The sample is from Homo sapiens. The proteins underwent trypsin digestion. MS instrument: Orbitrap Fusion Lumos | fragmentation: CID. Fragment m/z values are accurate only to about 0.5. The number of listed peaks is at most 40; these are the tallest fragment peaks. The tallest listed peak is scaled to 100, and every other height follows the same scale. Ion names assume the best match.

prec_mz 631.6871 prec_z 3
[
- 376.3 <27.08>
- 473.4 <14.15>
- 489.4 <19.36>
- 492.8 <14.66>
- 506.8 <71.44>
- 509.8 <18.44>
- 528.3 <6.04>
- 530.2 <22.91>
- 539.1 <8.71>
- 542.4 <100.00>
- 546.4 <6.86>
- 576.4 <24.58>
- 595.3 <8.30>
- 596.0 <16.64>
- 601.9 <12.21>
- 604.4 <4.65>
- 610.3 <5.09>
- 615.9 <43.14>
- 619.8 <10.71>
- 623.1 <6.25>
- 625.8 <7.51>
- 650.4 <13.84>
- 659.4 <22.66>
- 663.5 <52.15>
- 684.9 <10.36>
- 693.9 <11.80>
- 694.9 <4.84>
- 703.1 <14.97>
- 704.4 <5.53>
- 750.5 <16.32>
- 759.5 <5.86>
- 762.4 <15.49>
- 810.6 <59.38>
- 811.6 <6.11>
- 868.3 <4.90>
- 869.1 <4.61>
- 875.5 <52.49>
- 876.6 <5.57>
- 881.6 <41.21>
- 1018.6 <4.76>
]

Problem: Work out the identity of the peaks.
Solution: b_7^2+ at 542.4, b_6^2+ at 506.8, y_5 at 810.6, b_5 at 875.5, y_4 at 663.5, y_9^2+ or b_8^2+ at 615.9, y_6 at 881.6, y_1 at 376.3, y_3 at 576.4, b_9^2+ at 659.4, y_2 at 489.4, y_7^2+ at 509.8, b_11-18^2+ at 750.5, b_4 at 762.4, b_10^2+ at 703.1, y_10^3+ at 473.4, b_9-18^2+ at 650.4, b_10-18^2+ at 693.9, precursor-18^3+ at 625.8, y_5 13C at 811.6, b_11^2+ at 759.5, b_5 13C at 876.6, y_7 at 1018.6

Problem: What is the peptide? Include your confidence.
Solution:
  (tmt)-SC(cam)WVLHAFSSLK(tmt), confident

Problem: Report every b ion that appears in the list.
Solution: b4, b5, b6, b7, b9, b10 and b11.